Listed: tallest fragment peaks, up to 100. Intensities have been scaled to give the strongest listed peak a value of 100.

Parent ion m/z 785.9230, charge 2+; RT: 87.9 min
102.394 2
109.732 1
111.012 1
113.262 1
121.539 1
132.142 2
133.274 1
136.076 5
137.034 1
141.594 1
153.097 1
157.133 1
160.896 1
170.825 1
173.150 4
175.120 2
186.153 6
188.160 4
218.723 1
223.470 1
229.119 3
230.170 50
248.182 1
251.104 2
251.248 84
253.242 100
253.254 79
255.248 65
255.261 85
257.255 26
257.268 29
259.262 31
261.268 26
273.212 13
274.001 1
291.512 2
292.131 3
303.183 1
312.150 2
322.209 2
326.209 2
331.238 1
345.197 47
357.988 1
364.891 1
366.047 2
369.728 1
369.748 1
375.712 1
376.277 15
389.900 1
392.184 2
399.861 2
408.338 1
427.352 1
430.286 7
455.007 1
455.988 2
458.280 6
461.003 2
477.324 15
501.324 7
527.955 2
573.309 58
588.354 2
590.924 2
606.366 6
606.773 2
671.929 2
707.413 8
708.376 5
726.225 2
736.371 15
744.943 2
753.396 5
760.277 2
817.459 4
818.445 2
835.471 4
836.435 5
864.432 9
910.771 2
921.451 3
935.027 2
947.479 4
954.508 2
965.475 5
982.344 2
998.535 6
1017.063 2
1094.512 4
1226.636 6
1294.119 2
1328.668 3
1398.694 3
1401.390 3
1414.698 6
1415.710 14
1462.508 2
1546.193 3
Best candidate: (tmt)-DIDYQTETK(tmt), probability 0.99
Modifications: a TMT 6/10/11-plex tag on the N-terminus and a TMT 6/10/11-plex tag on K9
Chemical formula: C63[13C]8H113N13[15N]2O24
Theoretical neutral mass: 1569.8292 Da
Mass error: +1.4 ppm
Intensity explained: 29%
Bond coverage: 8 of 8
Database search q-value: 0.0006
Precursor neutral mass: 1569.831 Da
Residues the ladder does not order: none
Identified fragments:
136.076: imm(Y)
230.170: intact tag
345.197: b1
376.277: y1
392.184: internal IDY
430.286: a2
458.280: b2
477.324: y2
573.309: b3
588.354: y3-H2O
606.366: y3
707.413: y4
708.376: a4
736.371: b4
817.459: y5-H2O
818.445: y5-NH3
835.471: y5
836.435: a5
864.432: b5
965.475: b6
998.535: y6
1094.512: b7
1226.636: y8

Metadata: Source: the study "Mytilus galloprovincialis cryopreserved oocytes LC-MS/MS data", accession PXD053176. The sample originates from Mytilus galloprovincialis. Recorded for this sample: material: oocytes; multiplexed conditions: seawater control, DMSO 1.5 M, ethylene glycol 1.5 M, each cryoprotectant with flash freezing or monitored slow freezing; fraction: 2. Enzyme: trypsin. Acquisition instrument: LTQ Orbitrap Elite.